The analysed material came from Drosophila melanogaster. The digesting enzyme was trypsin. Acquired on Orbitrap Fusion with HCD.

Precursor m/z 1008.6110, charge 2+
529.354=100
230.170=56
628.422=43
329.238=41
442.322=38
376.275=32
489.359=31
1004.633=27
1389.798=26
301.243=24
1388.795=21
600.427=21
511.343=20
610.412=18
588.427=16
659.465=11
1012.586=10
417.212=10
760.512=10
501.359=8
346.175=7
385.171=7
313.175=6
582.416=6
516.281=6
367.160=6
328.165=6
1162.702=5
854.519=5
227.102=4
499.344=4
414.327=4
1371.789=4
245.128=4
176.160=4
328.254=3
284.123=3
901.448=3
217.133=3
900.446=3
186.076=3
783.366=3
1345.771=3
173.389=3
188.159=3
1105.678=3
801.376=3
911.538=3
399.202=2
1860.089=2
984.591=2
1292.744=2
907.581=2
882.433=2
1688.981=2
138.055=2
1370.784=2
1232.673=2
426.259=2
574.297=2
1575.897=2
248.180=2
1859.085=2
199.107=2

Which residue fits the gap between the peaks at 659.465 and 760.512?
For a gap of 101.047, the match is threonine (T), with residue mass 101.048.

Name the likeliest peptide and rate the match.
[TMT6plex]-VLSVPEGTPFTAVLK[TMT6plex]
ID confidence: 99%
Lower-ranked matches: none in contention

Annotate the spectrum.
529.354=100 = b3
230.170=56 = whole tag
628.422=43 = b4
329.238=41 = b1
442.322=38 = b2
376.275=32 = y1
489.359=31 = y2
1004.633=27 = y7
1389.798=26 = y11 isotope
301.243=24 = a1
1388.795=21 = y11
600.427=21 = a4
511.343=20 = b3-H2O
610.412=18 = b4-H2O
588.427=16 = y3
659.465=11 = y4
1012.586=10 = b8
417.212=10 = int(PFTA)
760.512=10 = y5
501.359=8 = a3
346.175=7 = int(TPF)
385.171=7 = int(PEGT)
313.175=6 = ?
582.416=6 = ?
516.281=6 = int(PFTAV)
367.160=6 = ?
328.165=6 = int(TPF-H2O)
1162.702=5 = y9
854.519=5 = b6
227.102=4 = int(PE)
499.344=4 = ?
414.327=4 = a2
1371.789=4 = y11-H2O isotope
245.128=4 = int(PF)
176.160=4 = ?
328.254=3 = ?
284.123=3 = int(PEG)
901.448=3 = ?
217.133=3 = int(PF-CO)
900.446=3 = ?
186.076=3 = ?
783.366=3 = ?
1345.771=3 = ?
173.389=3 = ?
188.159=3 = ?
1105.678=3 = y8
801.376=3 = ?
911.538=3 = b7
399.202=2 = ?
1860.089=2 = ?
984.591=2 = a8
1292.744=2 = ?
907.581=2 = y6
882.433=2 = ?
1688.981=2 = ?
138.055=2 = ?
1370.784=2 = y11-H2O
1232.673=2 = ?
426.259=2 = ?
574.297=2 = ?
1575.897=2 = ?
248.180=2 = ?
1859.085=2 = ?
199.107=2 = int(TP)

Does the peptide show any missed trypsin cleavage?
No missed cleavages.

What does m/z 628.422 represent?
Ion b4 is the peak at m/z 628.422: the first 4 residues (VLSV), charge 1+.

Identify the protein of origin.
Ubiquitin-fold modifier 1 (Ufm1, A8DYH2), residues 20 to 34.